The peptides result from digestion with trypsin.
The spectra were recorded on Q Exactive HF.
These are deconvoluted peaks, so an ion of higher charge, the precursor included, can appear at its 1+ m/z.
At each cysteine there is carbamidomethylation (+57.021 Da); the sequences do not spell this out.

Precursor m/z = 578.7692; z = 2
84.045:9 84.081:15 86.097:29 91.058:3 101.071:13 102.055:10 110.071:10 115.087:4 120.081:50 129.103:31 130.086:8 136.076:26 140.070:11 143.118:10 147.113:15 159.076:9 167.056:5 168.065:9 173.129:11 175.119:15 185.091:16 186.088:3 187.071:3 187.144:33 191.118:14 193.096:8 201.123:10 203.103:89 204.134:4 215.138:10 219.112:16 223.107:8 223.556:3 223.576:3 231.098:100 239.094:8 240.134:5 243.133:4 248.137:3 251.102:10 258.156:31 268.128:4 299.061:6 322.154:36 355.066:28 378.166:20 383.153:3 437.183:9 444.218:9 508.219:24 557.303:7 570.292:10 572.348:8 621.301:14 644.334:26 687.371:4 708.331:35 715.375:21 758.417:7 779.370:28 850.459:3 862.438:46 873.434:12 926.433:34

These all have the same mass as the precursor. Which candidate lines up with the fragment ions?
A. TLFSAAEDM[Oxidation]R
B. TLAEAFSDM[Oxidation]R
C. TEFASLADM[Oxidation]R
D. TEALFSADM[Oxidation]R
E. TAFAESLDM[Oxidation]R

C, namely TEFASLADM[Oxidation]R. Matched b and y ions per candidate: 4 for A, 4 for B, 10 for C, 6 for D and 3 for E.

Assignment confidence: confident
Explained peaks: 231.098 b2, 203.103 a2, 120.081 imm. F, 862.438 y8-CH4SO, 322.154 y2, 708.331 y6, 926.433 y8, 258.156 y2-CH4SO, 86.097 imm. L/I, 779.370 y7, 644.334 y6-CH4SO, 508.219 y4, 715.375 y7-CH4SO, 378.166 b3, 219.112 int(FA), 175.119 y1, 621.301 y5, 191.118 int(FA-CO), 173.129 int(SL-CO), 201.123 int(SL), 102.055 imm. E, 444.218 y4-CH4SO, 84.045 imm. E-H2O, 159.076 int(AS), 437.183 y3, 557.303 y5-CH4SO, 187.071 int(AD)